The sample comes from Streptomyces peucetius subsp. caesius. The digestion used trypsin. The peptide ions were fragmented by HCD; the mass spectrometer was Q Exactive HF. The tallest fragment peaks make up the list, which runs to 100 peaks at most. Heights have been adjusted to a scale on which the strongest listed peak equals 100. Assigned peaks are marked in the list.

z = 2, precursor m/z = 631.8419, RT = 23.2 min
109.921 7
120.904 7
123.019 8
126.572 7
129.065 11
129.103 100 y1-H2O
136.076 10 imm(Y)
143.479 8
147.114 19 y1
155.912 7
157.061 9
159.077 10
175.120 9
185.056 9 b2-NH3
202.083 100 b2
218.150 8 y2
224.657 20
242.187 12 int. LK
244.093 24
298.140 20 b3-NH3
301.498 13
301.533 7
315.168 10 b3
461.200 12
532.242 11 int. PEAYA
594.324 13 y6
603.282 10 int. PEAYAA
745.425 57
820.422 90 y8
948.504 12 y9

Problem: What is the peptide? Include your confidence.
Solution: {"SNLKPEAYAAAK": "99%"}

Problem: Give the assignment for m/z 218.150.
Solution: m/z: 218.150 | Ion: y2 | Description: the last 2 residues (AK), charge 1+

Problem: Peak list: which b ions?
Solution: b2 and b3.

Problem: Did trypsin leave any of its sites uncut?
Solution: No, none.

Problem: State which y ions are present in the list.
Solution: y1, y2, y6, y8 and y9.